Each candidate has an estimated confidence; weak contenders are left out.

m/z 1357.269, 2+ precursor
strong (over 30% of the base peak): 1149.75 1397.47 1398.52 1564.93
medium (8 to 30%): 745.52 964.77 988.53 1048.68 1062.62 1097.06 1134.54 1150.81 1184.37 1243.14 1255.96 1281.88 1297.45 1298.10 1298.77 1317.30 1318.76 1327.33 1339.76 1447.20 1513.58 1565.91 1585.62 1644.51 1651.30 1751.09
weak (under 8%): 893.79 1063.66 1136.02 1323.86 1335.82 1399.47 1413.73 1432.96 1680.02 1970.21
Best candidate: (+304.21)-TILLSTTDPADFAVAEALEK(+304.21)
Confidence: 90%
PTMs: a TMTpro tag on the N-terminus and a TMTpro tag on K20 | Formula: C110[13C]14H203N23[15N]4O39 | Theoretical neutral mass: 2712.5083 Da | Bonds covered: 7 of 19 | From protein: Afadin (AFDN, P55196) | Observed mass: 2712.523 Da
What each peak is: 893.79: y5; 964.77: y6; 1134.54: y8; 1281.88: y9; 1564.93: y12; 1680.02: y13; 745.52: b4; 1149.75: b8; 1432.96: b11; 1150.81: b8 iso1; 1565.91: y12 iso1

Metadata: Taxonomy: Homo sapiens. Conditions of this sample: strain: HEK293A; material: cells; extract: streptavidin pulldown of biotinylated proteins; multiplexed conditions: Galphaq(Q209L)-TurboID, Galphaq(wild type)-TurboID, TurboID-CaaX control. Proteins were proteolysed with trypsin. Measured on Orbitrap Fusion (CID). Fragment masses are of low resolution, good to about 0.5 m/z.